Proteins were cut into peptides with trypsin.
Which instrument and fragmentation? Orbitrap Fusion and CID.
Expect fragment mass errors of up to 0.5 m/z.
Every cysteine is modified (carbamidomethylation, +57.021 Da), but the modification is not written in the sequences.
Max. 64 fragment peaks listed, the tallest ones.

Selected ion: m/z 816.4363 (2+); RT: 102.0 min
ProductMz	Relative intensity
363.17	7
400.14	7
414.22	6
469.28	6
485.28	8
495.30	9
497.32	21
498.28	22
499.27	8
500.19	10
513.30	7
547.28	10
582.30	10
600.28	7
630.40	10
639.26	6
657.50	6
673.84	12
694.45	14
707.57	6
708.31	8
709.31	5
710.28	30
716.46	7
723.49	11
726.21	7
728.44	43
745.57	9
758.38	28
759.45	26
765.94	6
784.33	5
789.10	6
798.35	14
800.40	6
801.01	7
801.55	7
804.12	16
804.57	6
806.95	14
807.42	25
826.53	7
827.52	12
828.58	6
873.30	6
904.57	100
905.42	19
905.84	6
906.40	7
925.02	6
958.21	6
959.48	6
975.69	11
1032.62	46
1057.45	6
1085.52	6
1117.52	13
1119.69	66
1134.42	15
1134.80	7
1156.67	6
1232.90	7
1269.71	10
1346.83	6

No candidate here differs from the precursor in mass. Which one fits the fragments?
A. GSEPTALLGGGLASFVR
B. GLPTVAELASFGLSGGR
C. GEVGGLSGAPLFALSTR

Pick C, GEVGGLSGAPLFALSTR.

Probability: 99%
Fragment assignments: [(363.17, "y3+"), (547.28, "y5+"), (694.45, "y6+"), (904.57, "y8+"), (975.69, "y9+"), (1032.62, "y10+"), (1119.69, "y11+"), (1346.83, "y14+"), (673.84, "y14++"), (723.49, "y15++"), (400.14, "b5+"), (513.30, "b6+"), (600.28, "b7+"), (657.50, "b8+"), (728.44, "b9+"), (1085.52, "b12+"), (1156.67, "b13+"), (1269.71, "b14+"), (495.30, "b6-H2O+"), (582.30, "b7-H2O+"), (639.26, "b8-H2O+"), (485.28, "a6+"), (905.42, "y8+ M+1")]